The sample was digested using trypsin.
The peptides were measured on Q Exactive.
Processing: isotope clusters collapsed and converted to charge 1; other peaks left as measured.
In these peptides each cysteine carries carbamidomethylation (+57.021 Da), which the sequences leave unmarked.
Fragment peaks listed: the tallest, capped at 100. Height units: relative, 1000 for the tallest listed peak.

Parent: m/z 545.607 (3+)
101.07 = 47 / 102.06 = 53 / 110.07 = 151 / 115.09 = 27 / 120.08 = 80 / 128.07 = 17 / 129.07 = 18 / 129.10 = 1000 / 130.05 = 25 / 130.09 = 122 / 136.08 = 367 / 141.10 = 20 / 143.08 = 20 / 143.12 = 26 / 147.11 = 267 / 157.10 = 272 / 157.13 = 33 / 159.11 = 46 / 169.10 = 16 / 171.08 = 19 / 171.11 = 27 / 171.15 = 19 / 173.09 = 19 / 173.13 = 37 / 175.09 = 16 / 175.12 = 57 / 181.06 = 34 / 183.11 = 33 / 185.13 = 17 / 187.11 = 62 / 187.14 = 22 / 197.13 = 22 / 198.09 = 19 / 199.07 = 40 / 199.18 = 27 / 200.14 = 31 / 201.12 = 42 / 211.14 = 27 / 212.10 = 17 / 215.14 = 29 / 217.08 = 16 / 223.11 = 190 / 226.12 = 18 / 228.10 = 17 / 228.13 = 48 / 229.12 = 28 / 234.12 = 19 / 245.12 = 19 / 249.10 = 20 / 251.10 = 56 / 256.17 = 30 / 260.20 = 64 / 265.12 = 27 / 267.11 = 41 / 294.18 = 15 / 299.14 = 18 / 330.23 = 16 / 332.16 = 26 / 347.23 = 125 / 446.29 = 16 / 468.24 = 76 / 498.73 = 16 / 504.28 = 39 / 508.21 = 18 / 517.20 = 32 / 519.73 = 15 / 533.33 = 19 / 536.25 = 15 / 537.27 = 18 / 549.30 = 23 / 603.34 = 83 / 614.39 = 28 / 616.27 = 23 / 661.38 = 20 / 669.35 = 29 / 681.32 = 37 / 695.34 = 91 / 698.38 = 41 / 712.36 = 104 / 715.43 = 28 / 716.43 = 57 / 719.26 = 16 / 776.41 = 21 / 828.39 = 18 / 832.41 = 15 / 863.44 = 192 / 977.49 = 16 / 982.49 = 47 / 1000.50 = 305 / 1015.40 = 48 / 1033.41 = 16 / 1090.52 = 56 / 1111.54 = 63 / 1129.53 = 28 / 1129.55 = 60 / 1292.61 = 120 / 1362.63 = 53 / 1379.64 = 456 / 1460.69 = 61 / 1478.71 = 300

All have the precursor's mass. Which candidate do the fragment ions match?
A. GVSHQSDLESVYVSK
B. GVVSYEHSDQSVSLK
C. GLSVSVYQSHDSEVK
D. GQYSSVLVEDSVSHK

GVVSYEHSDQSVSLK, labeled B.

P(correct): 0.99
Fragment assignments: 101.07 (imm. Q), 102.06 (imm. E), 110.07 (imm. H), 129.10 (a2), 130.09 (y1-17), 136.08 (imm. Y), 147.11 (y1), 157.10 (b2), 159.11 (int VS-28), 169.10 (int VS-18), 173.13 (int SL-28), 183.11 (int SL-18), 187.11 (int VS), 201.12 (int SL), 215.14 (y4-17^2+), 223.11 (int SY-28), 249.10 (int EH-18), 251.10 (int SY), 256.17 (b3), 260.20 (y2), 267.11 (int EH), 347.23 (y3), 446.29 (y4), 517.20 (int SYEH), 533.33 (y5), 661.38 (y6), 681.32 (y12-18^2+), 776.41 (y7), 863.44 (y8), 982.49 (y9-18), 1000.50 (y9), 1111.54 (y10-18), 1129.55 (y10), 1292.61 (y11), 1362.63 (y12-17), 1379.64 (y12), 1460.69 (y13-18), 1478.71 (y13)